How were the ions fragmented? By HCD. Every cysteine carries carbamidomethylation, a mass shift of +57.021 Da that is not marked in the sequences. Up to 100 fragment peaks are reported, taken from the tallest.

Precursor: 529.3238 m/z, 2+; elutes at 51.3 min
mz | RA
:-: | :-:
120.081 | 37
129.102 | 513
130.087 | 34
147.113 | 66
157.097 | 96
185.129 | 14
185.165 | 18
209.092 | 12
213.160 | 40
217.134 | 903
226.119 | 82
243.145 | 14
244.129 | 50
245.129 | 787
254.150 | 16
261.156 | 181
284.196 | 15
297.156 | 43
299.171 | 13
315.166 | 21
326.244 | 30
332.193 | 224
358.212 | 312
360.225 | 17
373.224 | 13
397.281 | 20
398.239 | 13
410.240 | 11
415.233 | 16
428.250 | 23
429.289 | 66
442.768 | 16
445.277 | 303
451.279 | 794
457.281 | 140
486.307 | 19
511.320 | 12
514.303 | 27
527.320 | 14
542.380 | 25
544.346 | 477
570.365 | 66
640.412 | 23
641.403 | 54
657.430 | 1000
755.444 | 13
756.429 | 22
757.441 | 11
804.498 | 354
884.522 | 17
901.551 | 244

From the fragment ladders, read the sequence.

Precursor (2+) at m/z 529.3238: neutral mass 1056.633 Da.

y ladder, read from the C-terminal end, beginning with water plus a proton (19.018):
y1 147.113: +128.095 = K
y2 261.156: +114.043 = N
y3 332.193: +71.037 = A
y4 445.277: +113.084 = L/I
y5 544.346: +99.069 = V
y6 657.430: +113.084 = L/I
y7 804.498: +147.068 = F
y8 901.551: +97.053 = P
From: last y ion; to: whole peptide (MH+); difference: 156.09 = a gap that could be R, or G + V

b ladder from the N-terminus, baseline proton = 1.007:
b(n) 157.097: +156.090 = a gap that could be R, or G + V
b(n) 254.150: +97.053 = P
b(n) 514.303: +260.153 = a gap that could be F + L/I

Together the steps give <156.090>PFLVLANK, with each open stretch written as its mass. L is written for L/I.

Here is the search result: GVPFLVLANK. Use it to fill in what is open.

156.090 Da is GV, whose residues add up to 156.090.
The peptide's calculated mass is 1056.633 Da.

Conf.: confident
Annotated peaks: y(1) 147.11; y(2) 261.16; y(3) 332.19; y(4) 445.28; y(5) 544.35; y(6) 657.43; y(7) 804.50; y(8) 901.55; y(8)++ 451.28; b(2) 157.10; b(3) 254.15; b(5) 514.30; y(1)-NH3 130.09; y(2)-H2O 243.15; y(2)-NH3 244.13; y(3)-NH3 315.17; y(4)-NH3 428.25; y(5)-NH3 527.32; y(8)-NH3 884.52; y(8)-NH3++ 442.77; a(2) 129.10; a(5) 486.31; int(LA) 185.13; int(LV-CO) 185.17; int(LV) 213.16; int(PF-CO) 217.13; int(PF) 245.13; int(VLA) 284.20; int(LAN) 299.17; int(LVL) 326.24; int(PFL) 358.21; int(FLV) 360.23; int(LVLA) 397.28; int(VLAN) 398.24; int(VPFL) 457.28; int(PFLVL) 570.37; int(PFLVLA) 641.40; imm(F) 120.08